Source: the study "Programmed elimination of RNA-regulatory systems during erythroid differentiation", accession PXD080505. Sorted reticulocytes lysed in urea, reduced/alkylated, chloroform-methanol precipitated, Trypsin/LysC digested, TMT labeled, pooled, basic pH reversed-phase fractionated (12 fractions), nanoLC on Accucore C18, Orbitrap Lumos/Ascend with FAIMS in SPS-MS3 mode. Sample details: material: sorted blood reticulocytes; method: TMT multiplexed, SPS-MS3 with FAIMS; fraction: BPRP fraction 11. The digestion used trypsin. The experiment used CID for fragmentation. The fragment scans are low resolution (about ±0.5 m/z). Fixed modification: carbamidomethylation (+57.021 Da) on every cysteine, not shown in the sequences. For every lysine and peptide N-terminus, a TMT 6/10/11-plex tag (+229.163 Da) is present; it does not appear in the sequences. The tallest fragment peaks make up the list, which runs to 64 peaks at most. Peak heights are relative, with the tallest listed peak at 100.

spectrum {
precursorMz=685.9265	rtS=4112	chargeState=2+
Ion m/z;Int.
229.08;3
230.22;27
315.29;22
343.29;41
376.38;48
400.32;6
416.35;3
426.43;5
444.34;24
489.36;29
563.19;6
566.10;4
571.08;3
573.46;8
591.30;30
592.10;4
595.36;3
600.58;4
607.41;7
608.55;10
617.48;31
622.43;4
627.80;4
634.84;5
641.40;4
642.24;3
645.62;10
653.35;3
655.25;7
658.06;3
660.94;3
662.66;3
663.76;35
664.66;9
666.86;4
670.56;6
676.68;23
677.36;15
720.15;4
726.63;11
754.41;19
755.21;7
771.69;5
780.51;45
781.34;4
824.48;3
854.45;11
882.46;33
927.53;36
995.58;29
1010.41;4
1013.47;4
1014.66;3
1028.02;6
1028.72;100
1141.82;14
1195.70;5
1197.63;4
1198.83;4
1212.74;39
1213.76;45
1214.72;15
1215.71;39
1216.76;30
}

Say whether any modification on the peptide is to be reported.
None to report.

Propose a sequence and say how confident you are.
{"LTFYQLK": "high"}

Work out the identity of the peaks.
[(315.29, "a1"), (343.29, "b1"), (376.38, "y1"), (416.35, "a2"), (426.43, "b2-H2O"), (444.34, "b2"), (489.36, "y2"), (573.46, "b3-H2O"), (591.30, "b3"), (617.48, "y3"), (754.41, "b4"), (755.21, "b4 13C"), (780.51, "y4"), (781.34, "y4 13C"), (854.45, "a5"), (882.46, "b5"), (927.53, "y5"), (995.58, "b6"), (1028.72, "y6")]

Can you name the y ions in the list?
y1, y2, y3, y4, y5 and y6.

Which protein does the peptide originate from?
SH3 domain and tetratricopeptide repeat-containing protein 2 (Sh3tc2, Q80VA5, Mus musculus), residues 1220 to 1226.

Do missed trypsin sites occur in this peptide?
Missed cleavages: none.